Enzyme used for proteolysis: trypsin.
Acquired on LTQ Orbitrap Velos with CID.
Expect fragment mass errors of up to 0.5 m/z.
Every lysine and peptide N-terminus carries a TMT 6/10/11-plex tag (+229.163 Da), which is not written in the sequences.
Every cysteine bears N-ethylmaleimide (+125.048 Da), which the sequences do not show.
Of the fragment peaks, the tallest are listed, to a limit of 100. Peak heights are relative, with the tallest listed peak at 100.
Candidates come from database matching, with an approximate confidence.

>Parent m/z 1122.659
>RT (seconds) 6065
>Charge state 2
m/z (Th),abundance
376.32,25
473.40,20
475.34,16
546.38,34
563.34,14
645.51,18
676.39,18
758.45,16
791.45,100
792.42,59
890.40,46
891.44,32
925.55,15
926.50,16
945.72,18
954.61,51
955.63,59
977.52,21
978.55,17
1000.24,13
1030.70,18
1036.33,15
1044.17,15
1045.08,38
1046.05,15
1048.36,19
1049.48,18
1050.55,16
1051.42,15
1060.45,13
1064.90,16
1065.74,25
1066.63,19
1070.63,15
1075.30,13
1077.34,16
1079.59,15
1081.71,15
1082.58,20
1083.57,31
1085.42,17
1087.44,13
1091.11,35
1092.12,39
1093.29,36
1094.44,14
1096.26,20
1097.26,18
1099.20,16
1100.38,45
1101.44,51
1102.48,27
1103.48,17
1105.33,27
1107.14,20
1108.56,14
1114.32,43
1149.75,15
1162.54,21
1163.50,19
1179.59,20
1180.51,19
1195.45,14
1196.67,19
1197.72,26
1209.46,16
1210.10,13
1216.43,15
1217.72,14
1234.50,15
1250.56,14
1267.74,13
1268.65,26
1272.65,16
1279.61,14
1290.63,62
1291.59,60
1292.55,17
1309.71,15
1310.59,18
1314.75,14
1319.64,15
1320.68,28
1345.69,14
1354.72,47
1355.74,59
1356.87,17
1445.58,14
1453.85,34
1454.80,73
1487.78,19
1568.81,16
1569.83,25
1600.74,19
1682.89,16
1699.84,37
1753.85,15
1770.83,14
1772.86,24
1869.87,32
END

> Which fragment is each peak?
376.32: y1+, 475.34: y2+, 546.38: y3+, 645.51: y4+, 758.45: y5+, 954.61: y7+, 1082.58: y8+, 1196.67: y9+, 1267.74: y10+, 1354.72: y11+, 1453.85: y12+, 1568.81: y13+, 563.34: b3+, 676.39: b4+, 791.45: b5+, 890.40: b6+, 977.52: b7+, 1162.54: b9+, 1290.63: b10+, 1272.65: b10-H2O+, 792.42: b5+ isotope, 891.44: b6+ isotope, 1163.50: b9+ isotope, 1291.59: b10+ isotope

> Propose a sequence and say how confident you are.
DFALDVSANQPVLVAVK [99%]